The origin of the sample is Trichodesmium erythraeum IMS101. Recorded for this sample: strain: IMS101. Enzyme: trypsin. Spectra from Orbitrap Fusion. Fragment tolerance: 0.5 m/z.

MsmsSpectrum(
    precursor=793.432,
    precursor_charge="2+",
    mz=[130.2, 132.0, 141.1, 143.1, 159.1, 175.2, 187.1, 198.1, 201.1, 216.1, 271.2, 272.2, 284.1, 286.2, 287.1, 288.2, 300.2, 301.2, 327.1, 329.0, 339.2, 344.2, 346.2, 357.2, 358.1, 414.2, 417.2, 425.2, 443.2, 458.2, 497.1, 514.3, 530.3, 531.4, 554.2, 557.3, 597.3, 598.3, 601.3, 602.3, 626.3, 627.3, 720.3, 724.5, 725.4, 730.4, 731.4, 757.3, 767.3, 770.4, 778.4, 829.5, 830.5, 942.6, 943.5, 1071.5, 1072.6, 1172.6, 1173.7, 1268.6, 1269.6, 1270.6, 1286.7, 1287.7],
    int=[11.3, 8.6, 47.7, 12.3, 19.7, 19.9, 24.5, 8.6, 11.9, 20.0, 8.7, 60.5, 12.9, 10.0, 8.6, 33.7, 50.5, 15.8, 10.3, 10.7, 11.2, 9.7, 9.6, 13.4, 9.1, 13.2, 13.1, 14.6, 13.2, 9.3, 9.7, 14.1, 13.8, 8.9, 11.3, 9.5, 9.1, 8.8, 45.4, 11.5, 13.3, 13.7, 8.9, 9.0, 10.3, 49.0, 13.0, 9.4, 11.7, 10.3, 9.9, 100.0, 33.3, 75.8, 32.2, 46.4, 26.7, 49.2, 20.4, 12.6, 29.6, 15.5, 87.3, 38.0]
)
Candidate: LWNTEIVEALELR, probability 0.99
Modifications: none
Formula: C72H116N18O22
Theoretical neutral mass: 1584.8512 Da
Intensity explained: 69%
Bonds covered: 11 of 12
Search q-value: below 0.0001
Precursor neutral mass: 1584.849 Da
Ions assigned:
ion	m/z
Imm-W	159.1
y1	175.2
y2-NH3	271.2
a2	272.2
y2	288.2
b2	300.2
b3	414.2
y3	417.2
y4	530.3
y5	601.3
y5+i	602.3
b5-H2O	626.3
b5-NH3	627.3
y6	730.4
y6+i	731.4
b6	757.3
y7	829.5
y7+i	830.5
y8	942.6
y8+i	943.5
y9	1071.5
y9+i	1072.6
y10	1172.6
y10+i	1173.7
y11-H2O	1268.6
y11-NH3	1269.6
y11-NH3+i	1270.6
y11	1286.7
y11+i	1287.7